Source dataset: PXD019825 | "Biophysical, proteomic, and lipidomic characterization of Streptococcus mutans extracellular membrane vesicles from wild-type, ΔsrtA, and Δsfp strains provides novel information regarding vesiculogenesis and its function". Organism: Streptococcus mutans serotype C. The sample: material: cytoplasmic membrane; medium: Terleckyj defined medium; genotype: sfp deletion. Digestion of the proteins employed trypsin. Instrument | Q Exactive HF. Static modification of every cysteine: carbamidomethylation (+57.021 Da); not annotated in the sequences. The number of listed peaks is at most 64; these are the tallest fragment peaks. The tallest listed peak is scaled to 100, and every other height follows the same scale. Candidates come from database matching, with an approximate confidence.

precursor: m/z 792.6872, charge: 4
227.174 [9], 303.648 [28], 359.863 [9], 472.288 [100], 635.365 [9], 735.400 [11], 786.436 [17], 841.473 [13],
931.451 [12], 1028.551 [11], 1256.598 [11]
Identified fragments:
* 472.288 = y4
* 786.436 = y7 +KAD
* 635.365 = y11++
* 735.400 = y13++ +AE
* 841.473 = y15++ +LV
* 931.451 = b8
* 1256.598 = b11-H2O
* 227.174 = internal-LL
Likeliest peptide: FGQNIEELLETVLLVAEIQELKADPTVR
Certainty: 60%
Observed mass: 3166.720 Da